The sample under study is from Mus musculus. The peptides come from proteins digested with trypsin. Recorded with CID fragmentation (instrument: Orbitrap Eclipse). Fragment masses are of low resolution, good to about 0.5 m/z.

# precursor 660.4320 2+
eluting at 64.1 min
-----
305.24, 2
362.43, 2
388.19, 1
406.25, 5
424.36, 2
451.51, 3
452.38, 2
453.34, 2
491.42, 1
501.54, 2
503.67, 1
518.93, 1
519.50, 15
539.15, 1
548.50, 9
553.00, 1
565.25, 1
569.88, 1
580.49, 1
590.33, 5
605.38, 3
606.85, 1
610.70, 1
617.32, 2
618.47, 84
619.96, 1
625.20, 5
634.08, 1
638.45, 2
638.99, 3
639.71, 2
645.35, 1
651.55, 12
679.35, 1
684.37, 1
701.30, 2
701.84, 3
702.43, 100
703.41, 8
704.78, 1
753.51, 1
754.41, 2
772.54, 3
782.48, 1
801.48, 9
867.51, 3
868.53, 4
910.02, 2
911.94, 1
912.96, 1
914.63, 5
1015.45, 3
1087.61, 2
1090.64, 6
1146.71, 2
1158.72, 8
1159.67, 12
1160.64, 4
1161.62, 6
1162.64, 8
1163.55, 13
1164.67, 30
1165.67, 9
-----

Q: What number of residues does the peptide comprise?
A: Peptide length = 7 residues.

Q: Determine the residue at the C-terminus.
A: Lysine, symbol K.

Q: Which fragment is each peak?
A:
702.43	y(4)
618.47	b(3)
519.50	b(2)
651.55	precursor-18^2
548.50	y(2)
801.48	y(5)
703.41	y(4) 13C
914.63	y(6)
406.25	b(1)
590.33	a(3)
451.51	y(1)
605.38	y(3)
772.54	b(5)
754.41	b(5)-18

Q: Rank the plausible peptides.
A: (+304.21)-TLVPGPK(+304.21)
Estimated confidence: very strong, 99%

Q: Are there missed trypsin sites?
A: Zero missed sites.

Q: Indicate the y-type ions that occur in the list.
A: y1, y2, y3, y4, y5 and y6.